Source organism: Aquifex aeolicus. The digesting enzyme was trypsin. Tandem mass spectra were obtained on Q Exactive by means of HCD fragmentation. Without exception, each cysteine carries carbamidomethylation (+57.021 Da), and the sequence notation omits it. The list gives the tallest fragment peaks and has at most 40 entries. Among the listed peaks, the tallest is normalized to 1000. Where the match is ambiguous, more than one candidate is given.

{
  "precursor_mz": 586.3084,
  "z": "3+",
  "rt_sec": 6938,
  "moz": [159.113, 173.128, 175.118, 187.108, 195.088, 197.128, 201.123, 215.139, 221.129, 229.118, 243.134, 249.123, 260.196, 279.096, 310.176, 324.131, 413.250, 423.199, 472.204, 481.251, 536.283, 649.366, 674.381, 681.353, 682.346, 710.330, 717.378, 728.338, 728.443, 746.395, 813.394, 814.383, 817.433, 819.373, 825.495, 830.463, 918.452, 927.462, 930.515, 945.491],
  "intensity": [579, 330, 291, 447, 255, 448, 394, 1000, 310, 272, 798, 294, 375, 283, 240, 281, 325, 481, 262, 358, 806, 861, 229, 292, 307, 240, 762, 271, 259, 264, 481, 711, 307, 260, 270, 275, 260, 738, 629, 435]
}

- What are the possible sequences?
  GHEVLLYDINEEVVK [very high, 99%]

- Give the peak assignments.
    173.128 y3(2+) +VVK
  717.378 y6 +NEE
  830.463 y7 +I
  945.491 y8 +D
  195.088 b2 +GH
  324.131 b3 +E
  423.199 b4 +V
  536.283 b5 +L
  649.366 b6 +L
  927.462 b8 +YD
  472.204 int. DINE